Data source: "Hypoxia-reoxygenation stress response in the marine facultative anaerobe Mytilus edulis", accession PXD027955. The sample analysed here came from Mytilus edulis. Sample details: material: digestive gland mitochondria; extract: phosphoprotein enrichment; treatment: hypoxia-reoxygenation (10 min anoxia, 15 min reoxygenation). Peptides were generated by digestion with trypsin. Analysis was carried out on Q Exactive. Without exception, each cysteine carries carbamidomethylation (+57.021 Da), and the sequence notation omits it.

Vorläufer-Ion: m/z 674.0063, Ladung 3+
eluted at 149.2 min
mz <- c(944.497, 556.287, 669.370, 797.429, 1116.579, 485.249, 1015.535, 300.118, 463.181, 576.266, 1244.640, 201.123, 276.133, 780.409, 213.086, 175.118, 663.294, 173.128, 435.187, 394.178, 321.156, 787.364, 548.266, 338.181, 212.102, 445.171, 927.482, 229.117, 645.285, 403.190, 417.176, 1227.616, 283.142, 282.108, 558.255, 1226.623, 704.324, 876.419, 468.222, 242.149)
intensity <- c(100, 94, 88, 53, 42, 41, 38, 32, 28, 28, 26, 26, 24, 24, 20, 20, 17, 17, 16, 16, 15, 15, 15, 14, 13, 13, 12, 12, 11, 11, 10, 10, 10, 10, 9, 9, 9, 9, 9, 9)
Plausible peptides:
1. LSPDSYIQTAFQLAFYR [fairly confident]
Modified residues: none; Explained intensity: 83%; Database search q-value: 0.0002; Source protein: Carnitine O-acetyltransferase (MEDL_67264, A0A8S3VE65); Species: Mytilus edulis; Measured neutral mass: 2018.997 Da; Order taken from the database: L1-S2, P3-Y6
Assigned peaks: 175.118 (y1), 338.181 (y2), 485.249 (y3), 556.287 (y4), 669.370 (y5), 797.429 (y6), 944.497 (y7), 1015.535 (y8), 1116.579 (y9), 1244.640 (y10), 201.123 (b2), 663.294 (b6), 321.156 (y2-NH3), 468.222 (y3-NH3), 780.409 (y6-NH3), 1226.623 (y10-H2O), 1227.616 (y10-NH3), 645.285 (b6-H2O), 173.128 (a2), 213.086 (internal PD), 242.149 (internal IQ), 276.133 (internal FQ), 282.108 (internal SPD-H2O), 300.118 (internal SPD), 463.181 (internal PDSY), 576.266 (internal PDSYI), 704.324 (internal PDSYIQ)